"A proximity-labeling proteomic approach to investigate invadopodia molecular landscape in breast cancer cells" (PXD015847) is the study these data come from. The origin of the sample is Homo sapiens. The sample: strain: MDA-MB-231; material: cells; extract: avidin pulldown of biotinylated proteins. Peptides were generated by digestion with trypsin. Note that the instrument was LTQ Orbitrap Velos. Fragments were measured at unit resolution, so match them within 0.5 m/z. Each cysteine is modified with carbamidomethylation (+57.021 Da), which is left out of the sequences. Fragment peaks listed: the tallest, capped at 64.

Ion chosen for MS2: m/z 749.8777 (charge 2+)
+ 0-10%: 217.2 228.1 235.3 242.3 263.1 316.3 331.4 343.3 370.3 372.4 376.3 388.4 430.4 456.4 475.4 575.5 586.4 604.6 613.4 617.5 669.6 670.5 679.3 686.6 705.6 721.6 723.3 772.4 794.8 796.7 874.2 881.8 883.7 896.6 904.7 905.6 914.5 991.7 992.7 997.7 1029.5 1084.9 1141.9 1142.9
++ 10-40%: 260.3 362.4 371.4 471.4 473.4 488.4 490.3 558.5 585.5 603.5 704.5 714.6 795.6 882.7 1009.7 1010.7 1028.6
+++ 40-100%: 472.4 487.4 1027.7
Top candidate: AASQGSDSPLLPAQ[+0.9840]R
Confidence: 0.95
Molecular formula: C62H103N19O24; Share of listed intensity explained: 42%; Taxon: Homo sapiens
Ion assignments: 472.4 is y4+, 585.5 is y5+, 795.6 is y7+, 882.7 is y8+, 997.7 is y9+, 1141.9 is y11+, 714.6 is y14++, 704.5 is b8+, 914.5 is b10+, 1027.7 is b11+, 896.6 is b10-H2O+, 1009.7 is b11-H2O+, 473.4 is y4+ iso1, 586.4 is y5+ iso1, 705.6 is b8+ iso1, 796.7 is y7+ iso1, 883.7 is y8+ iso1, 1028.6 is b11+ iso1, 1142.9 is y11+ iso1